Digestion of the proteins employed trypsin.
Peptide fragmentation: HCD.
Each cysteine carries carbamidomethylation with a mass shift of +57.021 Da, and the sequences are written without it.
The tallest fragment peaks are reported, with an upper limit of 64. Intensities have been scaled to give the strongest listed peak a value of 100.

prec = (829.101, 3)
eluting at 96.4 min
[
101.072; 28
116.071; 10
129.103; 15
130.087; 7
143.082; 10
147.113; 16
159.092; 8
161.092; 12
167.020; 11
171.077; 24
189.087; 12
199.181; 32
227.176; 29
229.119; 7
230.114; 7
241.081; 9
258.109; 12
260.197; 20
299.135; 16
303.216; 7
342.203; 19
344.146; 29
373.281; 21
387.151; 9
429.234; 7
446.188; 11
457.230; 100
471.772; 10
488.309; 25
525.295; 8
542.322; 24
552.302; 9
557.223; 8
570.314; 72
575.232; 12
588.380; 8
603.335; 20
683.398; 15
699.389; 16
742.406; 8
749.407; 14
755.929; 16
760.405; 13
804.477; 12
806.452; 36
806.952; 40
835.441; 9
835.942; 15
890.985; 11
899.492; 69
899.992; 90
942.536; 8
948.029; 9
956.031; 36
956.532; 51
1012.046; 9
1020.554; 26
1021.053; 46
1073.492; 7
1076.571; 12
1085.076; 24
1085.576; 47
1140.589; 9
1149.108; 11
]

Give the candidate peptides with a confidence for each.
STQEEIWTLRNQGPQESVVRK (0.99)

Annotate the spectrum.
{"147.113": "y1", "303.216": "y2", "588.380": "y5", "942.536": "y8", "471.772": "y8++", "699.389": "y12++", "755.929": "y13++", "806.452": "y14++", "899.492": "y15++", "956.031": "y16++", "1020.554": "y17++", "1085.076": "y18++", "1149.108": "y19++", "189.087": "b2", "446.188": "b4", "575.232": "b5", "129.103": "y1-H2O", "130.087": "y1-NH3", "890.985": "y15-NH3++", "1012.046": "y17-NH3++", "1076.571": "y18-NH3++", "1140.589": "y19-NH3++", "171.077": "b2-H2O", "299.135": "b3-H2O", "557.223": "b5-H2O", "161.092": "a2", "387.151": "int. QEE", "101.072": "imm(Q)", "159.092": "imm(W)", "806.952": "y14++ M+1", "899.992": "y15++ M+1", "956.532": "y16++ M+1", "1021.053": "y17++ M+1", "1085.576": "y18++ M+1"}

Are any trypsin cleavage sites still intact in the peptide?
After R10 and R20; 2 in total.

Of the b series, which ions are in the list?
b2, b4 and b5.

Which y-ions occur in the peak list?
y1, y2, y5, y8, y12, y13, y14, y15, y16, y17, y18 and y19.

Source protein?
Periplakin (PPL, O60437), residues 915 to 935.